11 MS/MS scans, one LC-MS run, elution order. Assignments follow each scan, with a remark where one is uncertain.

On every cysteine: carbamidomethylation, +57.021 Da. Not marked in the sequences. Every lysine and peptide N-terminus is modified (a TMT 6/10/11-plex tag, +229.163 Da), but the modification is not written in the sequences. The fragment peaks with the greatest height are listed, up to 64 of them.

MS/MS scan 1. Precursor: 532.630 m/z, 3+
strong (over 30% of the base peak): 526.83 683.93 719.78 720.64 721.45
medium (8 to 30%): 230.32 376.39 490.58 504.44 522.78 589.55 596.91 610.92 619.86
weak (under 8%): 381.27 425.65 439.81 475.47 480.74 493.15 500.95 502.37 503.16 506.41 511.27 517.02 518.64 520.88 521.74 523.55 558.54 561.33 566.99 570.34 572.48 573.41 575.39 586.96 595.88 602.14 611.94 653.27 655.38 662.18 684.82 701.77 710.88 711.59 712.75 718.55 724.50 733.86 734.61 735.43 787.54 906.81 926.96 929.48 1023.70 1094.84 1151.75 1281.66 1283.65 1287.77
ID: GSAGAPSVENVK and a sodium ion in place of a proton (+21.982 Da), position not fixed by the fragments, uncertain
Ion assignments:
376.39	y(1)
475.47	y(2)
502.37	b(4)
504.44	b(9)²⁺
526.83	prec-H2O³⁺
561.33	b(10)²⁺
572.48	y(3)-NH3
573.41	b(5)
589.55	y(3)
610.92	b(11)²⁺
655.38	y(11)²⁺
1023.70	y(7)
1151.75	y(9)

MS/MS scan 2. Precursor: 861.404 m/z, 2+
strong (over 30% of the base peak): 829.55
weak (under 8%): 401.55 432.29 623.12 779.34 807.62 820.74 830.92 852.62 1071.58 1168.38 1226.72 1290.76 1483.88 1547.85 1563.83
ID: SDNAYQYM[Oxidation]LTDR, favoured
Ion assignments:
432.29	b(2)
852.62	prec-H2O²⁺
1071.58	b(7)
1290.76	y(10)
1547.85	b(11)

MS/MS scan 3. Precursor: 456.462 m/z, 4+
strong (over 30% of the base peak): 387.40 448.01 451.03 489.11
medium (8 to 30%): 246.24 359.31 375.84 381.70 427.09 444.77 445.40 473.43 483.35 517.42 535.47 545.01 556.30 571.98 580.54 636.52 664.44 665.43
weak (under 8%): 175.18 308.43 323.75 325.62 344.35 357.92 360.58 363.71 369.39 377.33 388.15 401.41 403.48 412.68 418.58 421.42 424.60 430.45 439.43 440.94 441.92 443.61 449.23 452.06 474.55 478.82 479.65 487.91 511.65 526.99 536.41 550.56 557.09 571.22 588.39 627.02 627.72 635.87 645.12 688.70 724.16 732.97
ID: FASEANGYQDNIAR and a calcium ion in place of two protons (+37.947 Da), position not fixed by the fragments, probable
Taxon: Mus musculus
Ion assignments:
175.18	y(1)
246.24	y(2)
359.31	y(3)
377.33	b(1)
444.77	b(7)-H2O²⁺
473.43	y(4)
474.55	y(4) isotope
487.91	y(8)²⁺
517.42	b(3)-H2O
535.47	b(3) or b(8)²⁺
545.01	y(9)²⁺
580.54	y(10)²⁺
664.44	b(4)
665.43	b(4) isotope

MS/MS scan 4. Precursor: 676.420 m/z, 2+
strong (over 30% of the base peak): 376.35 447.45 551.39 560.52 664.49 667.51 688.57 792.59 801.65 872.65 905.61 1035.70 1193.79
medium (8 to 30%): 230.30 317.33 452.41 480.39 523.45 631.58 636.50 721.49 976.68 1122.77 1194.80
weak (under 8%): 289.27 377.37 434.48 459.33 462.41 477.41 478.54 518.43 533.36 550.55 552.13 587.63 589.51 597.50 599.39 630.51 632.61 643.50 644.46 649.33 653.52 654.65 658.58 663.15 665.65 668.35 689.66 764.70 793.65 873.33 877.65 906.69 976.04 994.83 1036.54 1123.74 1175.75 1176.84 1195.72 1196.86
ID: SYAIGALAK, secure
PTMs: only the fixed ones; Calculated mass: 1350.8277 Da; Backbone bonds with an ion: 8 of 8; Taxon: Mus musculus; Specificity: one end was not made by the enzyme
Ion assignments:
289.27	a(1)
317.33	b(1)
376.35	y(1)
377.37	y(1) isotope
447.45	y(2)
452.41	a(2)
462.41	b(2)-H2O
480.39	b(2)
518.43	y(8)²⁺
523.45	a(3)
533.36	b(3)-H2O
551.39	b(3)
560.52	y(3)
631.58	y(4)
632.61	y(4) isotope
636.50	a(4)
664.49	b(4)
665.65	b(4) isotope
667.51	prec-H2O²⁺
688.57	y(5)
689.66	y(5) isotope
721.49	b(5)
792.59	b(6)
793.65	b(6) isotope
801.65	y(6)
872.65	y(7)
877.65	a(7)
905.61	b(7)
906.69	b(7) isotope
976.68	b(8)
1035.70	y(8)
1036.54	y(8) isotope

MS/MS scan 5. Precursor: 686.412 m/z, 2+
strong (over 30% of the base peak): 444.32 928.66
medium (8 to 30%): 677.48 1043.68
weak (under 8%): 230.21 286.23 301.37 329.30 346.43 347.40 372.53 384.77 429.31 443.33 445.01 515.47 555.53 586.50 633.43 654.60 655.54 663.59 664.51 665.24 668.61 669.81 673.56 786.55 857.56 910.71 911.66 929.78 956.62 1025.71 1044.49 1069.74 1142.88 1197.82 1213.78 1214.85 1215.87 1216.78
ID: VN[Deamidated]AGTLAVLQR, secure
PTMs: deamidation on N2; Calculated mass: 1370.8085 Da; Backbone bonds with an ion: 7 of 10; Taxon: Mus musculus
Ion assignments:
301.37	a(1)
329.30	b(1)
429.31	y(8)²⁺
444.32	b(2)
655.54	b(5)-H2O
677.48	prec-H2O²⁺
786.55	b(6)
928.66	y(9)
929.78	y(9) isotope
956.62	b(8)
1043.68	y(10)
1044.49	y(10) isotope
1069.74	b(9)
1197.82	b(10)

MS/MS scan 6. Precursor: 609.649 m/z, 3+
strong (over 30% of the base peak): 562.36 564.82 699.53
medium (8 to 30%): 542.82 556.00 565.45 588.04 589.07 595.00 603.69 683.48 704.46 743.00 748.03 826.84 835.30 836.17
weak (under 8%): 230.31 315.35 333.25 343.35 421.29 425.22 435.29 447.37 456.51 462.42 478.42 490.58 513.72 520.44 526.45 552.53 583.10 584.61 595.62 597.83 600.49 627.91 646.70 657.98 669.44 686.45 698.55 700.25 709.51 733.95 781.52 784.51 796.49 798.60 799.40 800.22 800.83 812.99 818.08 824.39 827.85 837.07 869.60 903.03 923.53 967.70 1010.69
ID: ILGADTSVDLEETGR plus a sodium ion in place of a proton (+21.982 Da), site not determined, probable
Taxon: Mus musculus
Ion assignments:
333.25	y(3)
343.35	b(1)
421.29	y(7)²⁺
456.51	b(2)
556.00	y(10)-H2O²⁺
564.82	y(10)²⁺
584.61	b(4)
603.69	prec-H2O³⁺
683.48	b(11)²⁺
686.45	y(13)²⁺
699.53	b(5)
743.00	y(14)²⁺
748.03	b(12)²⁺
798.60	b(13)²⁺
826.84	b(14)²⁺

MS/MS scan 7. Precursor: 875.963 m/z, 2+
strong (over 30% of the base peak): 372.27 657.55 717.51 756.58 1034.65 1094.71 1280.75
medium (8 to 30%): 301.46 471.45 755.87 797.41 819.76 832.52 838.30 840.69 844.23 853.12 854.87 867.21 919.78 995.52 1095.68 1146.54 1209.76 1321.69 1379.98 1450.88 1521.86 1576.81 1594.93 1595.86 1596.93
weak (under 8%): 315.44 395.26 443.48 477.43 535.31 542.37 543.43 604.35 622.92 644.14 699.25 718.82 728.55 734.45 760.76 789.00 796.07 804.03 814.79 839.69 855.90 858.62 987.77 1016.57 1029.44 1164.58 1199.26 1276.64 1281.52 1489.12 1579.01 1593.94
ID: AAVADVYDISNIDR, secure
PTMs: only the fixed ones; Calculated mass: 1749.9100 Da; Backbone bonds with an ion: 10 of 13; Taxon: Mus musculus; Specificity: one end was not made by the enzyme
Ion assignments:
301.46	b(1)
372.27	b(2)
443.48	a(3)
471.45	b(3)
542.37	b(4)
604.35	y(5)
657.55	b(5)
717.51	y(6)
728.55	a(6)
756.58	b(6)
832.52	y(7)
867.21	prec-H2O²⁺
919.78	b(7)
995.52	y(8)
1016.57	b(8)-H2O
1034.65	b(8)
1094.71	y(9)
1095.68	y(9) isotope
1209.76	y(10)
1280.75	y(11)
1379.98	y(12)
1450.88	y(13)
1576.81	b(13)

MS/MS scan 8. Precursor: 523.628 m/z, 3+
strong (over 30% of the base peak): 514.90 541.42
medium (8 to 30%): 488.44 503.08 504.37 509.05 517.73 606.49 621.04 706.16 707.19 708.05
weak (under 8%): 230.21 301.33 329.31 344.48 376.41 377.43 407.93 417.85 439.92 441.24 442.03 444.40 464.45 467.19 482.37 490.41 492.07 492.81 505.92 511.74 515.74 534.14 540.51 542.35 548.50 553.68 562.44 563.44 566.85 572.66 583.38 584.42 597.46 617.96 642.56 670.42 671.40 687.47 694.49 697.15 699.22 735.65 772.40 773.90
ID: VPDTITEWK with a sodium ion in place of a proton (+21.982 Da) (unlocalised), probable
Ion assignments:
301.33	a(1)
329.31	b(1)
376.41	y(1)
377.43	y(1) isotope
504.37	b(7)²⁺
514.90	y(6)²⁺
517.73	prec-H2O³⁺
541.42	b(3)
542.35	b(3) isotope
562.44	y(2)
563.44	y(2) isotope
572.66	y(7)²⁺
597.46	b(8)²⁺
621.04	y(8)²⁺

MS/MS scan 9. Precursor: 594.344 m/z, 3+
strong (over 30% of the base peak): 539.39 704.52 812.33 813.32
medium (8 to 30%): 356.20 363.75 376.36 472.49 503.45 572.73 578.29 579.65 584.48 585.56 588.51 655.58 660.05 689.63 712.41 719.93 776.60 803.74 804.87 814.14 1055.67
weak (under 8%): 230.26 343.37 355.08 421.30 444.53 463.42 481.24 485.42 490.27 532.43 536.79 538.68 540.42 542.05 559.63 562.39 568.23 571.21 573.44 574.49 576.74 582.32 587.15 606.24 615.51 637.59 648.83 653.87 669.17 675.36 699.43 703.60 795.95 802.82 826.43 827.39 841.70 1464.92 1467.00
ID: LEVQLQDLQSK + a sodium ion in place of a proton (+21.982 Da) (site open), probable
Taxon: Mus musculus
Ion assignments:
343.37	b(1)
376.36	y(1)
421.30	y(5)²⁺
463.42	y(2)
472.49	b(2)
485.42	y(6)²⁺
539.39	b(7)²⁺
542.05	y(7)²⁺
573.44	y(3)-H2O
588.51	prec-H2O³⁺
606.24	y(8)²⁺
655.58	y(9)²⁺
660.05	b(9)²⁺
699.43	b(4)
703.60	b(10)²⁺
704.52	y(4)
719.93	y(10)²⁺
812.33	b(5)
841.70	y(5)

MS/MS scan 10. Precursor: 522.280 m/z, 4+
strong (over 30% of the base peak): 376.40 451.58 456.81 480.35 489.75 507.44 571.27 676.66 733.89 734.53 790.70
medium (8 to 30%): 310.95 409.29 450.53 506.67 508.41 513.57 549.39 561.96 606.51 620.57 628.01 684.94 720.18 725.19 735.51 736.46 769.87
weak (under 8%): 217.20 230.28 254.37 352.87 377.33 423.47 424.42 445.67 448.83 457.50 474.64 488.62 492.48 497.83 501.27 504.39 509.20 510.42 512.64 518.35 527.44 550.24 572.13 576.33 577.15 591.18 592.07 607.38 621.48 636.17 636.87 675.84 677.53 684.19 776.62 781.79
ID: YGVGEPLESAPVLMK + a calcium ion in place of two protons (+37.947 Da) (site open), probable
Taxon: Mus musculus
Ion assignments:
310.95	y(3)²⁺
376.40	y(1)
377.33	y(1) isotope
507.44	y(2)
508.41	y(2) isotope
549.39	b(3)
550.24	b(3) isotope
571.27	y(8)²⁺
606.51	b(4)
607.38	b(4) isotope
620.57	y(3)
621.48	y(3) isotope
628.01	y(9)²⁺
676.66	y(10)²⁺
725.19	b(12)-H2O²⁺
733.89	b(12)²⁺
769.87	y(12)²⁺
790.70	b(13)²⁺

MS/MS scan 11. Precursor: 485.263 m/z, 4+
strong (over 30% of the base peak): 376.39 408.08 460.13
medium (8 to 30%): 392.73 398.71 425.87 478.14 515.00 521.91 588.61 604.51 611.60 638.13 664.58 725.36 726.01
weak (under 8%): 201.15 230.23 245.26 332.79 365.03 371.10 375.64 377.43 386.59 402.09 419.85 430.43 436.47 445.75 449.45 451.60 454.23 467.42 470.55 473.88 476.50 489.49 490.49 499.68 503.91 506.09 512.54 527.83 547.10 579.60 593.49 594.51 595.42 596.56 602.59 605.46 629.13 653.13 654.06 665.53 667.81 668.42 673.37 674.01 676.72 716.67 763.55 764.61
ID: SIYAVFGSEIDLK, carrying a calcium ion in place of two protons (+37.947 Da) at an undetermined site, probable
Taxon: Mus musculus
Ion assignments:
376.39	y(1)
377.43	y(1) isotope
430.43	b(2)
489.49	y(2)
515.00	y(7)²⁺
588.61	y(8)²⁺
593.49	b(3)
604.51	y(3)
605.46	y(3) isotope
611.60	b(9)²⁺
638.13	y(9)²⁺
664.58	b(4) or y(10)-H2O²⁺
673.37	y(10)²⁺
725.36	b(11)²⁺
763.55	b(5)

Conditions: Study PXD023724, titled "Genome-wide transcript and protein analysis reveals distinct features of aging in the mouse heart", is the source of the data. Taxon: Mus musculus. Digestion protease: trypsin. Recorded with CID fragmentation (instrument: Orbitrap Fusion). The fragment scans are low resolution (about ±0.5 m/z).